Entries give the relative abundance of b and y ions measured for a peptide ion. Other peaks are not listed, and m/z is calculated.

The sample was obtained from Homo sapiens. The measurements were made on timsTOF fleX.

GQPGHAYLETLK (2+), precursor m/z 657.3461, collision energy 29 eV
477.220; 638 b5 | 603.371; 372 y5 | 711.321; 446 b7 | 766.435; 531 y6 | 837.472; 999 y7 | 953.448; 202 b9 | 1031.552; 457 y9 | 1128.605; 542 y10

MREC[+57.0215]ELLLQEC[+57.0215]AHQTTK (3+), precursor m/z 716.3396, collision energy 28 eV
551.751; 848 y9++ | 614.326; 999 y5 | 706.265; 287 b5 | 819.349; 931 b6 | 845.393; 534 y7 | 932.433; 575 b7 | 1000.953; 725 b16++

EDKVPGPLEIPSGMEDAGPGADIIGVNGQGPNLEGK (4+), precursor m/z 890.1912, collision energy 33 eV
472.240; 552 b4 | 507.254; 508 y10++ | 560.304; 280 y5 | 585.299; 219 y12++ | 657.357; 473 y6 | 714.378; 570 y7 | 755.897; 885 y15++ | 791.415; 210 y16++ | 842.437; 368 y8 | 899.458; 280 y9 |
965.494; 193 b9 | 989.995; 175 y21++ | 1013.501; 780 y10 | 1024.486; 447 b21++ | 1054.516; 648 y22++ | 1078.578; 280 b10 | 1112.569; 999 y11 | 1138.541; 727 b23++ | 1169.591; 412 y12 | 1195.083; 614 b24++ |
1273.128; 350 b26++ | 1282.675; 88 y13 | 1330.150; 639 b27++

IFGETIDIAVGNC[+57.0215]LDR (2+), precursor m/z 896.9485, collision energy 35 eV
290.146; 396 y2 | 447.224; 421 b4 | 548.271; 327 b5 | 563.261; 465 y4 | 661.356; 641 b6 | 677.304; 377 y5 | 734.325; 911 y6 | 776.383; 999 b7 | 833.393; 698 y7 | 889.467; 339 b8 |
904.431; 264 y8 | 960.504; 358 b9 | 1017.515; 515 y9 | 1059.572; 113 b10 | 1132.542; 565 y10 | 1245.626; 333 y11 | 1532.737; 201 y14

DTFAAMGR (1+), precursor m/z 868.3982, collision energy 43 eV
364.150; 420 b3 | 434.218; 356 y4 | 435.187; 433 b4 | 505.255; 57 y5 | 506.225; 808 b5 | 637.265; 496 b6 | 694.286; 401 b7 | 753.371; 999 y7

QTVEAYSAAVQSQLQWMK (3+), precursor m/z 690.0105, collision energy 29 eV
278.153; 542 y2 | 329.182; 728 b3 | 464.233; 491 y3 | 524.766; 406 y8++ | 529.262; 389 b5 | 592.291; 550 y4 | 688.853; 999 y12++ | 692.325; 110 b6 | 705.375; 500 y5 | 770.385; 990 y13++ |
779.357; 550 b7 | 805.903; 745 y14++ | 833.434; 296 y6 | 850.394; 465 b8 | 870.425; 643 y15++ | 920.466; 703 y7 | 921.431; 711 b9 | 1020.500; 432 b10 | 1048.524; 508 y8 | 1147.593; 364 y9 |
1148.558; 313 b11 | 1218.630; 508 y10 | 1235.590; 423 b12

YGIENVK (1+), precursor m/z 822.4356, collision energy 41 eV
463.219; 795 b4 | 489.267; 919 y4 | 577.262; 534 b5 | 602.351; 636 y5 | 659.372; 500 y6 | 676.330; 999 b6